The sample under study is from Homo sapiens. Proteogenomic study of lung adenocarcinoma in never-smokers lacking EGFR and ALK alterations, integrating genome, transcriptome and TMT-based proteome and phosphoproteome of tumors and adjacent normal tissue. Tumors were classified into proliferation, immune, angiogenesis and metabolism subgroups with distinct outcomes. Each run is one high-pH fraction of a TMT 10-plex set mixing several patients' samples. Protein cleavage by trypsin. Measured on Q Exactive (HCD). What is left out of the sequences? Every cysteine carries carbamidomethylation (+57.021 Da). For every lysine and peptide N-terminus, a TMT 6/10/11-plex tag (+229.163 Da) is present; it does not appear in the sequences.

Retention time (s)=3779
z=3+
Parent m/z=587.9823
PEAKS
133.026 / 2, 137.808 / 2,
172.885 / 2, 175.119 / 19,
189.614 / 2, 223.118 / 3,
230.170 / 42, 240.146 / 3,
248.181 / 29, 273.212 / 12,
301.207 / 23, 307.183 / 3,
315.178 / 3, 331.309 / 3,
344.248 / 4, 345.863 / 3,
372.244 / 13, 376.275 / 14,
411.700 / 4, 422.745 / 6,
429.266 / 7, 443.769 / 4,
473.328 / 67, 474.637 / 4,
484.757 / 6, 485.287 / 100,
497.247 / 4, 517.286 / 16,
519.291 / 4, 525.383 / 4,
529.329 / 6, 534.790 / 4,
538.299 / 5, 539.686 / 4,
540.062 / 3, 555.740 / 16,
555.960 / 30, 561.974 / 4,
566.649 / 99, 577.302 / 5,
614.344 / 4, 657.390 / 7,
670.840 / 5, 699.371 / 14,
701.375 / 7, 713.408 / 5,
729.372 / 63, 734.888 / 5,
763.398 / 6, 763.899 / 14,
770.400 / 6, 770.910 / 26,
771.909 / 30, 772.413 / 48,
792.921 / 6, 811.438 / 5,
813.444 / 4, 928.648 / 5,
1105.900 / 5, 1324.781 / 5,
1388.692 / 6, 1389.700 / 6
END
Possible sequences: {"AAGQGDM[Oxidation]RQEPK": 0.99}
Modified residues: oxidation on M7
Error: +0.3 ppm
Bonds covered: 8 of 11
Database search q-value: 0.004
From protein: High mobility group nucleosome-binding domain-containing protein 5 (HMGN5, P82970)
Taxon: Homo sapiens
Observed mass: 1760.925 Da
Order not shown by the fragments: Q4-G5, R8-E10
Explained peaks: 230.170 = tag ion; 273.212 = a1; 301.207 = b1; 344.248 = a2; 372.244 = b2; 376.275 = y1; 429.266 = b3; 443.769 = y5 2+; 473.328 = y2; 485.287 = y6-CH4SO 2+; 517.286 = y6 2+; 566.649 = precursor-CH4SO 3+; 614.344 = b5; 701.375 = a6; 713.408 = y4-NH3; 729.372 = b6